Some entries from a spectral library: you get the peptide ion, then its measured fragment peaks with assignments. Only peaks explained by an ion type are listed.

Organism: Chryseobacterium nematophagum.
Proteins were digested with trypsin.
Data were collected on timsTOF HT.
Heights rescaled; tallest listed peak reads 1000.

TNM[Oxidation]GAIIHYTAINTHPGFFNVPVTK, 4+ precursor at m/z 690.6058
444.28 : 208 y4; 662.33 : 81 internal-PGFFNV
804.46 : 96 y7; 821.44 : 169 y15++
854.43 : 101 b8; 871.97 : 109 y16++
1105.61 : 984 y10; 1109.03 : 127 b20++
1457.75 : 117 y13; 1499.72 : 93 b14-H2O
1905.98 : 285 y17; 2043.05 : 729 y18
2156.15 : 129 y19; 2269.22 : 131 y20
2340.25 : 165 y21; 2379.25 : 97 y22-H2O
2397.27 : 684 y22; 2480.30 : 211 y23-CH4SO
2527.28 : 130 y23-NH3; 2544.32 : 1000 y23
2759.40 : 247 precursor
Certainty: 99%